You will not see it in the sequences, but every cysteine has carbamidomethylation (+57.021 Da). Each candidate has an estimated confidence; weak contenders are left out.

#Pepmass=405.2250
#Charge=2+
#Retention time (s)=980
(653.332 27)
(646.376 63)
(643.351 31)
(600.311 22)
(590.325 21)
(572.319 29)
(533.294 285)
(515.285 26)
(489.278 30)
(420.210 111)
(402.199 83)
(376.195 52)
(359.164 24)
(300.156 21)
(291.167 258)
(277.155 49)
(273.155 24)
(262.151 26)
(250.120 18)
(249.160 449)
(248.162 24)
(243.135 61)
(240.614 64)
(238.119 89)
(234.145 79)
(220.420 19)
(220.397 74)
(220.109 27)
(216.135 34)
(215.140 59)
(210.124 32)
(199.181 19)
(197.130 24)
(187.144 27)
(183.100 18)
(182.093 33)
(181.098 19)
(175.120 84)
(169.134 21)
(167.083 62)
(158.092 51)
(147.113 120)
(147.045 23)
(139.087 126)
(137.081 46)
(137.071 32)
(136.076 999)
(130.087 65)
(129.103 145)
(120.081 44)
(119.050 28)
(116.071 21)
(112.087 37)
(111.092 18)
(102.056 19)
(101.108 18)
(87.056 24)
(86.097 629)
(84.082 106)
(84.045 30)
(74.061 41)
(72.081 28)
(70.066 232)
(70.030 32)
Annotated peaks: {"y1 +K": 147.113, "y2 +S": 234.145, "y3 +G": 291.167, "y4 +E": 420.210, "y5 +L": 533.294, "y6 +I": 646.376, "b2 +YI": 277.155, "y1-H2O": 129.103, "y1-NH3": 130.087, "y2-H2O": 216.135, "y3-H2O": 273.155, "y4-H2O": 402.199, "y5-H2O": 515.285, "a2": 249.160, "internal-LE-CO": 215.140, "internal-LE": 243.135, "internal-LEG": 300.156, "E-H2O immonium": 84.045, "K-NH3 immonium": 84.082, "L/I immonium": 86.097, "K immonium": 101.108, "E immonium": 102.056, "Y immonium": 136.076, "Y immonium iso1": 137.081}
Best hit: YILEGSK
Assignment confidence: very high
Alternative assignments: none found
Modified residues: none | Calculated monoisotopic mass: 808.4331 Da | Backbone bonds with an ion: 6 of 6 | Observed mass: 808.435 Da | Order not shown by the fragments: none

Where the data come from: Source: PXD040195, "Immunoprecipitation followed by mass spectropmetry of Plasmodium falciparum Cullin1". Species: Plasmodium falciparum 3D7. Conditions of this sample: material: parasite lysate (asexual erythrocytic stages); genotype: GFP-expressing control; treatment: GFP-Trap immunoprecipitation; time: asynchronous culture; medium: RPMI 1640-albumax with human erythrocytes; extract: GFP-Trap eluate, in-gel tryptic digest. The peptides come from proteins digested with trypsin. Note that the data were acquired on Q Exactive HF with HCD fragmentation.